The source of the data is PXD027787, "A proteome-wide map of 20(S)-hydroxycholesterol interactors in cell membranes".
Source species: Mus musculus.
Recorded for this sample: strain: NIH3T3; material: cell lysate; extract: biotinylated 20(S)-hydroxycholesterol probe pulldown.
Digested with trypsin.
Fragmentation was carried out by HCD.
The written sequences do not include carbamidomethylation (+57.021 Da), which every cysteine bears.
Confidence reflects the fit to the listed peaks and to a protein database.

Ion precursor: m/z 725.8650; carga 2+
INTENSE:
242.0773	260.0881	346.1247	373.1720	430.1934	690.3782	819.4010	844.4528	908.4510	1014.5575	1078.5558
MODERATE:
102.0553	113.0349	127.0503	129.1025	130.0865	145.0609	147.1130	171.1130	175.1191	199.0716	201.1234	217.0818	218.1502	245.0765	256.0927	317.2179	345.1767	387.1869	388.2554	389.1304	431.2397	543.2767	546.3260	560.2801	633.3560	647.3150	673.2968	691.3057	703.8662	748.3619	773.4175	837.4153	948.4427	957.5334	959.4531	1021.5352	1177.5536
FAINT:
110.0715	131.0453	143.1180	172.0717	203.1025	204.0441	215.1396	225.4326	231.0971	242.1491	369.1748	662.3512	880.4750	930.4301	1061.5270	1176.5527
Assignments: 147.1130 = y1 +K, 218.1502 = y2 +A, 317.2179 = y3 +V, 388.2554 = y4 +A, 546.3260 = y6 +GT, 633.3560 = y7 +S, 690.3782 = y8 +G, 837.4153 = y9 +M(+15.99), 908.4510 = y10 +A, 1021.5352 = y11 +I, 1078.5558 = y12 +G, 131.0453 = b1 +(+43.01)-S, 260.0881 = b2 +E, 373.1720 = b3 +I, 430.1934 = b4 +G, 543.2767 = b5 +I, 129.1025 = y1-H2O, 130.0865 = y1-NH3, 201.1234 = y2-NH3, 773.4175 = y9-CH4SO, 819.4010 = y9-H2O, 844.4528 = y10-CH4SO, 957.5334 = y11-CH4SO, 1014.5575 = y12-CH4SO, 1061.5270 = y12-NH3, 242.0773 = b2-H2O, 345.1767 = a3, 127.0503 = internal-GS-H2O, 143.1180 = internal-IG-CO, 145.0609 = internal-GS, 171.1130 = internal-IG, 242.1491 = internal-GIA, 102.0553 = E immonium
Hits:
  (+43.01)-SEIGIAM(+15.99)GSGTAVAK [0.90]
Modified residues: carbamylation on the N-terminus and oxidation on M7 | Matched intensity: 71% | Backbone bonds with an ion: 13 of 14 | Order not fixed by the main ion series: G10-T11